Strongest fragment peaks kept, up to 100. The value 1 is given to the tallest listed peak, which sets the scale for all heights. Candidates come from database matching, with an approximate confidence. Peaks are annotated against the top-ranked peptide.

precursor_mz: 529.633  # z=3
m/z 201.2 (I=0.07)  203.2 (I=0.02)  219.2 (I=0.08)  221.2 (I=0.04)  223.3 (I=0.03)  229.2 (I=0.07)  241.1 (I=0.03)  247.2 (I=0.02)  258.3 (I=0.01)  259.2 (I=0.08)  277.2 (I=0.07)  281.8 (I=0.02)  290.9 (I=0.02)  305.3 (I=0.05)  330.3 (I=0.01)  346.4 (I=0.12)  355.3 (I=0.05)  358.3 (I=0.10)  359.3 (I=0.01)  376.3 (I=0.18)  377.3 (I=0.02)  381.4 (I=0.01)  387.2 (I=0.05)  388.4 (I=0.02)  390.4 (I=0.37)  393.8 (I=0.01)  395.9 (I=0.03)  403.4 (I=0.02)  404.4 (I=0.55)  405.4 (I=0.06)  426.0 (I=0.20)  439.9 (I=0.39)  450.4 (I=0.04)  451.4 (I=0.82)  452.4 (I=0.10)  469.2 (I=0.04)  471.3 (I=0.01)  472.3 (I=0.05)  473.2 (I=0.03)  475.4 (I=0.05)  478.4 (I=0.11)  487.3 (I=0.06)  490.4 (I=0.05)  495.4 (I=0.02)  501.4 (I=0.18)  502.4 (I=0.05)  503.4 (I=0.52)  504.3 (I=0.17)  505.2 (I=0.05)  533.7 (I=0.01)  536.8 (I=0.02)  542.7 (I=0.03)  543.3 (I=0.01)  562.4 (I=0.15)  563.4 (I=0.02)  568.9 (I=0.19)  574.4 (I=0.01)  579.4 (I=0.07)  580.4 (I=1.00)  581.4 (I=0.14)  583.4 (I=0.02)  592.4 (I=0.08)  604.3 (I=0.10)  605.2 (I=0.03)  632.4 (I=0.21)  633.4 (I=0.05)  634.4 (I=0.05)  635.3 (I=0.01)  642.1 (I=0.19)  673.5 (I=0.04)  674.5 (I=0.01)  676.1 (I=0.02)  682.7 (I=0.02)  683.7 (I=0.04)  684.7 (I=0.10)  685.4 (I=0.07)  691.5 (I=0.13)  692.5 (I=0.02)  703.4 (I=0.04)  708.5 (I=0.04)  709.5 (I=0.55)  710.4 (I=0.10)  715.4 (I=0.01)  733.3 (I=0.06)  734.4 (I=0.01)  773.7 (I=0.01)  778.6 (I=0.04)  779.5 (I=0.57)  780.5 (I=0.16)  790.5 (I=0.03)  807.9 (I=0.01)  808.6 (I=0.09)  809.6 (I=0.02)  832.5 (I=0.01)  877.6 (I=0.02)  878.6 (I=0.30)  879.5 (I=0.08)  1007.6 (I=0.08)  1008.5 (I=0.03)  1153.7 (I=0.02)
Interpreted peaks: 451.4 y1 +K(+304.21) | 580.4 y2 +E | 709.5 y3 +E | 355.3 y3++ | 808.6 y4 +V | 478.4 y5++ +M(+15.99) | 592.4 y7++ +VE | 404.4 b1 +(+304.21)-V | 503.4 b2 +V | 632.4 b3 +E | 779.5 b4 +M(+15.99) | 390.4 b4++ | 878.6 b5 +V | 439.9 b5++ | 1007.6 b6 +E | 568.9 b7++ +E | 562.4 y2-H2O | 691.5 y3-H2O | 790.5 y4-H2O | 376.3 a1 | 475.4 a2 | 405.4 b1 M+1 | 452.4 y1 M+1 | 581.4 y2 M+1 | 633.4 b3 M+1 | 710.4 y3 M+1 | 780.5 b4 M+1 | 809.6 y4 M+1 | 879.5 b5 M+1 | 1008.5 b6 M+1
Peptide call: (+304.21)-VVEM(+15.99)VEEK(+304.21) (very high, 99%)
Modifications: an iTRAQ 8-plex tag on the N-terminus, oxidation on M4 and an iTRAQ 8-plex tag on K8; Formula: C55[13C]14H119N15[15N]2O22S; Intensity explained: 69%; Cleavages seen: 7 of 7; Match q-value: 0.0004; Order taken from the database: none

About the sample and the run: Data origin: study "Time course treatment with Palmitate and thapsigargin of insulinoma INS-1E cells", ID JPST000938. The sample is from Rattus rattus. Sample conditions: material: INS-1E insulinoma cells; strain: INS-1E. Digestion of the proteins employed trypsin. The instrument in this experiment was LTQ Orbitrap Velos; ions were fragmented by CID. Fragment tolerance: 0.5 m/z.